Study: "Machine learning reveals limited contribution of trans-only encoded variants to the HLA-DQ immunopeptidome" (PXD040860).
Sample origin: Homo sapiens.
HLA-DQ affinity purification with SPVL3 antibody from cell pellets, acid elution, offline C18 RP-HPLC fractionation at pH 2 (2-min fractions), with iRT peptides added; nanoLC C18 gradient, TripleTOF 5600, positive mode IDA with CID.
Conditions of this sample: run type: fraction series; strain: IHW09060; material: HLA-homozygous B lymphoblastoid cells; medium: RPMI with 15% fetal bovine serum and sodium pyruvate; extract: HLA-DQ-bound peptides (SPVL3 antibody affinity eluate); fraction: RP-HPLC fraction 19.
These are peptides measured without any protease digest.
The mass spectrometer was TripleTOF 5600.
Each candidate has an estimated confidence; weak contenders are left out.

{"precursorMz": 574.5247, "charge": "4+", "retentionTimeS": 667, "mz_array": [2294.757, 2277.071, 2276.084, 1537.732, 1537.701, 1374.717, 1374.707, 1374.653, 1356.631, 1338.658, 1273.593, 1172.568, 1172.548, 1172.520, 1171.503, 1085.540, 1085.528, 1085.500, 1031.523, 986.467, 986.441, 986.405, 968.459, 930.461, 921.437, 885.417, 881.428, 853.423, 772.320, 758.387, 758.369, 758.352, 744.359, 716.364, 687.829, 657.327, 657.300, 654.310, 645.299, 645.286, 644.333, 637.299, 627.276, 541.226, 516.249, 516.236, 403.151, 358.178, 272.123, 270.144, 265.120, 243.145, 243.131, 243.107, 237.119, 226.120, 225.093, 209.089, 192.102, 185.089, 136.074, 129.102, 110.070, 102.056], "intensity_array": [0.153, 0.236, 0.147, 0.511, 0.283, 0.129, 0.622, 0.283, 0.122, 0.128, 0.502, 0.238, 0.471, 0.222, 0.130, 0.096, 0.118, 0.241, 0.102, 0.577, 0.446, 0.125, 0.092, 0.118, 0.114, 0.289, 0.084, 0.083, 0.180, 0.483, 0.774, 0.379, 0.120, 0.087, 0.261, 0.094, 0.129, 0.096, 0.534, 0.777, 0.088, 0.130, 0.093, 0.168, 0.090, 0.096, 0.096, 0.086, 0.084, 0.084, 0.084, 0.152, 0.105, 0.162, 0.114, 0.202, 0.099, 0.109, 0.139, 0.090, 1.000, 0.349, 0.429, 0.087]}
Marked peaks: [(243.11, "y2"), (657.30, "y5"), (772.32, "y6"), (885.42, "y7"), (986.44, "y8"), (1085.53, "y9"), (1172.55, "y10"), (1273.59, "y11"), (637.30, "y11^2+"), (1374.65, "y12"), (687.83, "y12^2+"), (1537.70, "y13"), (243.15, "b2"), (358.18, "b3"), (516.24, "b5"), (645.29, "b6"), (758.37, "b7"), (921.44, "b8"), (225.09, "y2-H2O"), (968.46, "y8-H2O"), (1356.63, "y12-H2O"), (881.43, "y15-H2O^2+"), (226.12, "b2-NH3"), (627.28, "b6-H2O"), (237.12, "YT-CO internal"), (243.13, "EI internal"), (265.12, "YT internal"), (403.15, "DTGE internal"), (102.06, "imm(E)"), (110.07, "imm(H)"), (136.07, "imm(Y)")]
Rank 1: NKDTGEIYTTSVTLDREEHS (confident, 99%)
Precursor mass error: +1.5 ppm | Matched intensity: 53% | Bonds covered: 14 of 19 | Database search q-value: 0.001 | Protein's organism: Homo sapiens | Observed mass: 2294.070 Da | Stretches of unproven order: N1-K2, T4-G5, R16-E18, H19-S20